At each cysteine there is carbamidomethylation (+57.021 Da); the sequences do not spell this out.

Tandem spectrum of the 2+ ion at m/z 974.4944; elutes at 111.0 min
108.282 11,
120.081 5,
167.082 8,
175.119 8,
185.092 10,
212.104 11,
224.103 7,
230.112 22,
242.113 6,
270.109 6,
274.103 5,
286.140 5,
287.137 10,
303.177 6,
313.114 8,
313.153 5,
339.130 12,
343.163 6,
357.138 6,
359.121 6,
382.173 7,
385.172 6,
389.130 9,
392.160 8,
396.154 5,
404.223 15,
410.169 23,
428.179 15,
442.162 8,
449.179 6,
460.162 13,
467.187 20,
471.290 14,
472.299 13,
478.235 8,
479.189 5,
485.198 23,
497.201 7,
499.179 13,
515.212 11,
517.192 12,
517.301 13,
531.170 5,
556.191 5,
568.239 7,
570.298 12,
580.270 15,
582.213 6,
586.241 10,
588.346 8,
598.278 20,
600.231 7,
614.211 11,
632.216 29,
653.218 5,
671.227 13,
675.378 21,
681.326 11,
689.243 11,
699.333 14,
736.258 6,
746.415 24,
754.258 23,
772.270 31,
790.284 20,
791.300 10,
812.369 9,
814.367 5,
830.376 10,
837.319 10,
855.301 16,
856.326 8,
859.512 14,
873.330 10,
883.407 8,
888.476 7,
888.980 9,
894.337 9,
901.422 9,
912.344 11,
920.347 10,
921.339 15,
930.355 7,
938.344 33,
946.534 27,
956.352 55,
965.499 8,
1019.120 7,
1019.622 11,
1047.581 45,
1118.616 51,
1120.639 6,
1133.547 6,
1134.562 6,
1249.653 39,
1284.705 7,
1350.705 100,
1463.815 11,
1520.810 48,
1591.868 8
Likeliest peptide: DGPSAGITMATSLASALTQR, firm, 99%
Mods: none; Chemical formula: C80H138N24O30S; Calculated monoisotopic mass: 1946.9731 Da; Intensity explained: 53%; Cleavages seen: 18 of 19; Stretches of unproven order: D1-G2
Fragment ions: 175.119 is y1, 303.177 is y2, 404.223 is y3, 517.301 is y4, 588.346 is y5, 675.378 is y6, 746.415 is y7, 859.512 is y8, 946.534 is y9, 1047.581 is y10, 1118.616 is y11, 1249.653 is y12, 1350.705 is y13, 1463.815 is y14, 1520.810 is y15, 1591.868 is y16, 888.476 is y18(2+), 270.109 is b3, 357.138 is b4, 428.179 is b5, 485.198 is b6, 598.278 is b7, 699.333 is b8, 830.376 is b9, 901.422 is b10, 339.130 is b4-H2O, 410.169 is b5-H2O, 467.187 is b6-H2O, 580.270 is b7-H2O, 681.326 is b8-H2O, 812.369 is b9-H2O, 883.407 is b10-H2O, 242.113 is a3, 965.499 is prec-H2O(2+), 167.082 is int PS-H2O, 185.092 is int PS, 212.104 is int TQ-H2O, 230.112 is int TQ, 313.153 is int GPSA, 888.980 is y18(2+)+i

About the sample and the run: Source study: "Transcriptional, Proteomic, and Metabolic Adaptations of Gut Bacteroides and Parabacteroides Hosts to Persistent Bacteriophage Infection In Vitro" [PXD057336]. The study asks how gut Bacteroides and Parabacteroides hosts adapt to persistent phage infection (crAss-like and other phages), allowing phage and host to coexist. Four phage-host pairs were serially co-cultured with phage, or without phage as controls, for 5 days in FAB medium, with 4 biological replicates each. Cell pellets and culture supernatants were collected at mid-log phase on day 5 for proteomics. The digestion used trypsin. The peptide ions were fragmented by HCD; the mass spectrometer was Orbitrap Exploris 480.